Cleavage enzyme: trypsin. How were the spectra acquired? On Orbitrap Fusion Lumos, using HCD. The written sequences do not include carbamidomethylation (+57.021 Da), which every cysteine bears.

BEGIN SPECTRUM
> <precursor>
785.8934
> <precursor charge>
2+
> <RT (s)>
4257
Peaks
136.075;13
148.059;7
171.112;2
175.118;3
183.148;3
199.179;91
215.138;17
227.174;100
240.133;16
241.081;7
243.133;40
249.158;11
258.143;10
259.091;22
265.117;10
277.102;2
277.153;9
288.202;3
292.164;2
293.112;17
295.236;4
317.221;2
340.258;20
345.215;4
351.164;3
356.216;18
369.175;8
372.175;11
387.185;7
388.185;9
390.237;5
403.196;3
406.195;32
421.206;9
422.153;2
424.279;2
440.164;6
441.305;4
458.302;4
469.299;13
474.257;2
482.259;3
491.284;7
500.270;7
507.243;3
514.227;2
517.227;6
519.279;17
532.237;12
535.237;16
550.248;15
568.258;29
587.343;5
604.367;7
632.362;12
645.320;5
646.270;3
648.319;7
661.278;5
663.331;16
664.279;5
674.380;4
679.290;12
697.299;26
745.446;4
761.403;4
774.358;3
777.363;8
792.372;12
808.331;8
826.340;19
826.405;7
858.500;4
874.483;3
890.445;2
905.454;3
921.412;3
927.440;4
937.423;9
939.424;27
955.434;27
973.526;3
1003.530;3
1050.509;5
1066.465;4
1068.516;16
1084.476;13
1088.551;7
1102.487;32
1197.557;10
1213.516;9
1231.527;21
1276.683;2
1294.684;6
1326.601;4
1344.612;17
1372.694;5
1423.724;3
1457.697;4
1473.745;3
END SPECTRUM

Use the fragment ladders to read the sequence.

Neutral mass 1569.772 Da (precursor m/z 785.8934, 2+).

The y ions, taken from the C-terminus, build up from water plus a proton (19.018):
y1 148.059: +129.041 = E
y2 277.102: +129.043 = E
y3 440.164: +163.062 = Y
y4 568.258: +128.094 = K
y5 697.299: +129.041 = E
y6 826.340: +129.041 = E
y7 939.424: +113.084 = L/I
y8 1102.487: +163.063 = Y
y9 1231.527: +129.040 = E
y10 1344.612: +113.085 = L/I
y11 1457.697: +113.085 = L/I
Difference between MH+ and the last y ion: 113.08 = L/I

b series, N-terminal residue first, counted from a proton (1.007):
b2 227.174: +226.167 = a mass that would fit L/I + L/I
b3 340.258: +113.084 = L/I
b4 469.299: +129.041 = E
b5 632.362: +163.063 = Y
b6 745.446: +113.084 = L/I
b7 874.483: +129.037 = E
b8 1003.530: +129.047 = E
b10 1294.684: +291.154 = a gap consistent with K + Y
b11 1423.724: +129.040 = E
The gap from the last b ion to the whole peptide (MH+, less water) is 129.04, which corresponds to E

Matched peptide: LLLEYLEEKYEE. Calculated mass: 1569.781 Da. Caveat: nothing in these steps tells L from I.

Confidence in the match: 99%
Explained peaks:
ion	m/z
imm Y	136.075
y1	148.059
a2	199.179
LE-28 internal	215.138
b2	227.174
EK-18 internal	240.133
LE internal	243.133
YL-28 internal	249.158
EK internal	258.143
y2-18	259.091
EY-28 internal	265.117
y2	277.102
YL internal	277.153
KY internal	292.164
EY internal	293.112
b3	340.258
LLE internal	356.216
EEK-18 internal	369.175
LEE internal	372.175
EEK internal	387.185
LEY-18 internal	388.185
EKY-18 internal	403.196
LEY internal	406.195
EKY internal	421.206
y3-18	422.153
y3	440.164
a4	441.305
b4	469.299
LEEK internal	500.270
LLEY internal	519.279
EYLE internal	535.237
y4-18	550.248
y4	568.258
a5	604.367
b5	632.362
y5-18	679.290
y5	697.299
b6	745.446
y6-18	808.331
y6	826.340
b7	874.483
y7-18	921.412
y7	939.424
b8	1003.530
y8-18	1084.476
y8	1102.487
y9-18	1213.516
y9	1231.527
b10-18	1276.683
b10	1294.684
y10-18	1326.601
y10	1344.612
b11	1423.724
y11	1457.697